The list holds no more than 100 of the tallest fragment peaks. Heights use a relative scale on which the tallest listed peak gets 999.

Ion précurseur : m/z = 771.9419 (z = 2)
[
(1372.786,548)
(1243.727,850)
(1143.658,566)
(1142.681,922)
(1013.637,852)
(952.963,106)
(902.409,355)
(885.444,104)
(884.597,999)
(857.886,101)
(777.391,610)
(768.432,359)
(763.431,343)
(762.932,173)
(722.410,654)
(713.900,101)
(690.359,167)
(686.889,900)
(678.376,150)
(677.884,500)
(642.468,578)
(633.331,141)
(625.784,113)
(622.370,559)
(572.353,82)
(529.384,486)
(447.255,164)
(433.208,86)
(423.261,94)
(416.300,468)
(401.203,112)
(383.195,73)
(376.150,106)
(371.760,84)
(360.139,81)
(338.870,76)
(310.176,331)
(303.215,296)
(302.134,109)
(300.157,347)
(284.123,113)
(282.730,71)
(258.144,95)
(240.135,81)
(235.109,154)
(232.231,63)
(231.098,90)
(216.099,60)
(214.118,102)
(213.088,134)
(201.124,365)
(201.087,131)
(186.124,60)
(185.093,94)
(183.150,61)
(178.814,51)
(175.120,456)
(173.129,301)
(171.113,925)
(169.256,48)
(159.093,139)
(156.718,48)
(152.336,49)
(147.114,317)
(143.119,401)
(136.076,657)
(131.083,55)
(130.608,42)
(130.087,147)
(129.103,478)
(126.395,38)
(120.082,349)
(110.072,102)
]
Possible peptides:
* VAETEELELLLKR, secure
Elemental formula: C68H119N17O23 | Theoretical neutral mass: 1541.8665 Da | Error: +1.8 ppm | Intensity explained: 59% | Bond coverage: 11 of 12 | Organism: Homo sapiens
Peak identities:
mz,ion
143.119,a2
171.113,b2
175.120,y1
201.087,int. AE
213.088,int. ET-H2O
231.098,int. ET
284.123,int. AET-H2O
300.157,b3
302.134,int. AET
303.215,y2
360.139,int. ETE
383.195,b4-H2O
401.203,b4
416.300,y3
529.384,y4
622.370,y10++
642.468,y5
677.884,y11-H2O++
678.376,y11-NH3++
686.889,y11++
713.900,y12-NH3++
722.410,y12++
762.932,prec-H2O++
763.431,prec-NH3++
884.597,y7
1013.637,y8
1142.681,y9
1243.727,y10

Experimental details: The sample material stems from Homo sapiens. The data were collected using HCD fragmentation.